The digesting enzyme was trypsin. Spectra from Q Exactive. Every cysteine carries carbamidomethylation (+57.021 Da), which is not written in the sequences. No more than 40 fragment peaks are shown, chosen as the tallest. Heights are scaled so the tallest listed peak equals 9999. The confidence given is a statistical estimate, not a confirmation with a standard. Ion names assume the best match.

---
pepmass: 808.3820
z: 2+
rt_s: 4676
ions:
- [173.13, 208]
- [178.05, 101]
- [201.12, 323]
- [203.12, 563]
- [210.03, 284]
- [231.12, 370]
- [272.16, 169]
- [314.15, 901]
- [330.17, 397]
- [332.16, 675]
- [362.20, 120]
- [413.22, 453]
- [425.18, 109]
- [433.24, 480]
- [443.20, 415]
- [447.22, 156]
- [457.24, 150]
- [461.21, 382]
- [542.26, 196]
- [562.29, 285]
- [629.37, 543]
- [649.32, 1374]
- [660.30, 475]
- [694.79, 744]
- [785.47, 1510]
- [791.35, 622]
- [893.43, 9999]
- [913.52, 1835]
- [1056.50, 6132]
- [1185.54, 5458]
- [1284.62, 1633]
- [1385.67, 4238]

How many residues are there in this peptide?
The peptide has 14 residues.

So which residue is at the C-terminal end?
K (lysine).

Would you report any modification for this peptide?
Negative.

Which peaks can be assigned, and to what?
{"362.20": "y3", "433.24": "y4", "562.29": "y5", "649.32": "y6", "893.43": "y8", "447.22": "y8++", "1056.50": "y9", "1185.54": "y10", "1284.62": "y11", "1385.67": "y12", "231.12": "b2", "332.16": "b3", "314.15": "b3-H2O", "413.22": "b4-H2O", "542.26": "b5-H2O", "203.12": "a2", "173.13": "internal VT-CO", "201.12": "internal VT", "330.17": "internal TVE", "461.21": "internal PFSE", "660.30": "internal PFSEAQ"}

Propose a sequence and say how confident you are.
  MVTVEYPFSEAQSK, 90%